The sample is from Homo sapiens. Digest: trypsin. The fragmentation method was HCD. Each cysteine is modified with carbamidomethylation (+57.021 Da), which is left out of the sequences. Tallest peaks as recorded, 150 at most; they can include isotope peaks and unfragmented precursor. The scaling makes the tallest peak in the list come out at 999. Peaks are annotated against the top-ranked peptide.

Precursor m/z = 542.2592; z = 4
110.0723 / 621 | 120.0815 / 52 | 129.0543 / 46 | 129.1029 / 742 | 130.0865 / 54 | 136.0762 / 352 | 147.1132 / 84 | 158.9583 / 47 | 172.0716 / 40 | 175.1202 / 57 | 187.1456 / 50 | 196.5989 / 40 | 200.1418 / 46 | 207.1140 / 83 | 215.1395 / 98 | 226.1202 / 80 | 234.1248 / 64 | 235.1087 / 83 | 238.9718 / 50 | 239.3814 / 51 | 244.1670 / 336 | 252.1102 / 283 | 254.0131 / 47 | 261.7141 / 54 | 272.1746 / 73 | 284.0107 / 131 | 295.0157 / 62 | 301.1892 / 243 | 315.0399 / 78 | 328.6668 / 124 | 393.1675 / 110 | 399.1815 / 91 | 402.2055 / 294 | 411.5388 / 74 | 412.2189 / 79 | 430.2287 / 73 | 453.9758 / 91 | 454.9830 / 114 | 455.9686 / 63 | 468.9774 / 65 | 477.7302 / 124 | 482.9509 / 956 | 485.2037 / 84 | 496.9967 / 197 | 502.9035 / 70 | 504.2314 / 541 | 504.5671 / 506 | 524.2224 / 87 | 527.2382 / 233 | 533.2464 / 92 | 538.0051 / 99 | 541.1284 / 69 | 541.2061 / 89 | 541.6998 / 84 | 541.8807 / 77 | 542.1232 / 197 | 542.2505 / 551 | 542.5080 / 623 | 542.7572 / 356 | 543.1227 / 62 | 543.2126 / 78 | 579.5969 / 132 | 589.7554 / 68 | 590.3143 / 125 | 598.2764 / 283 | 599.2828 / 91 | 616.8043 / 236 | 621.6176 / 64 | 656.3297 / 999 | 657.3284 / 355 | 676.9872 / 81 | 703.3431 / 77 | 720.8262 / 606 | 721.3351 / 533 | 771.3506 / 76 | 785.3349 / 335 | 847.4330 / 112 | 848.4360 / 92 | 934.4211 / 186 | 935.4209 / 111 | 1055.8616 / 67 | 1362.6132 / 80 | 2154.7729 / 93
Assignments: y1 at 147.1132; y2 at 244.1670; y3 at 301.1892; y4 at 430.2287; y6 at 656.3297; y6^2+ at 328.6668; y7 at 771.3506; y8 at 934.4211; y13^2+ at 720.8262; y18^3+ at 676.9872; b2 at 252.1102; b3 at 399.1815; b4 at 527.2382; b5 at 598.2764; b7^2+ at 412.2189; b11^2+ at 616.8043; b11^3+ at 411.5388; b13^3+ at 504.2314; b15^3+ at 579.5969; y1-H2O at 129.1029; y1-NH3 at 130.0865; prec-NH3^4+ at 538.0051; internal AK at 200.1418; internal PQ at 226.1202; imm. H at 110.0723; imm. F at 120.0815; imm. Y at 136.0762; b13^3+ iso1 at 504.5671; b5 iso1 at 599.2828; y6 iso1 at 657.3284; y8 iso1 at 935.4209
Best hit: HNFQAKPQSGHYDPEEGPK
Assignment confidence: very high
Mods: none; Formula: C95H136N28O31; Monoisotopic mass: 2164.9926 Da; Precursor error: +6.9 ppm; Share of listed intensity explained: 52%; Protein: Meiosis-specific coiled-coil domain-containing protein MEIOC (MEIOC, A2RUB1); Taxon: Homo sapiens; Neutral mass: 2165.008 Da